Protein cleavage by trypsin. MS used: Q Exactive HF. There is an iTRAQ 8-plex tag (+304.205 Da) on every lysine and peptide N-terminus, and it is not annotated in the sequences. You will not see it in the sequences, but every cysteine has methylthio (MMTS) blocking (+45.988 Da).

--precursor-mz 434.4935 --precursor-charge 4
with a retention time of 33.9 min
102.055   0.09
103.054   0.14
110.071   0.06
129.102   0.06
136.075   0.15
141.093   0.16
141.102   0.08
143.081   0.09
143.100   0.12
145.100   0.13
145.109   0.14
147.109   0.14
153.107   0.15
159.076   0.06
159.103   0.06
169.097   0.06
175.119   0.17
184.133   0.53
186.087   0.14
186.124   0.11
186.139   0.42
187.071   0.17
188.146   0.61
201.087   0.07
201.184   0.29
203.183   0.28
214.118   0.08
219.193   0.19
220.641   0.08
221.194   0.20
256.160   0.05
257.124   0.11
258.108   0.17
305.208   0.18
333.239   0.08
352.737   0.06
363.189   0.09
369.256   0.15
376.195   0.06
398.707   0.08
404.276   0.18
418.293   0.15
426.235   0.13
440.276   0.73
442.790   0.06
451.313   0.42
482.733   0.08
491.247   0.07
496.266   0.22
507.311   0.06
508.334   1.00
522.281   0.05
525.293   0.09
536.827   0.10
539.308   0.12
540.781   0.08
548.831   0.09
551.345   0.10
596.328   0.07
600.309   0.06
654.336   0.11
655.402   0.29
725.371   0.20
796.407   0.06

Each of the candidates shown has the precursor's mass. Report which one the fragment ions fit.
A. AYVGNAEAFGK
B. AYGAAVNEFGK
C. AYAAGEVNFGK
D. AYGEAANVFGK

D: AYGEAANVFGK.

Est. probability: 0.99
Fragment annotation: {"y1": 451.313, "y2": 508.334, "y3": 655.402, "b2": 539.308, "b3": 596.328, "b4": 725.371, "b5": 796.407, "AAN internal": 257.124, "GEA internal": 258.108, "immonium E": 102.055, "immonium Y": 136.075, "whole tag": 305.208}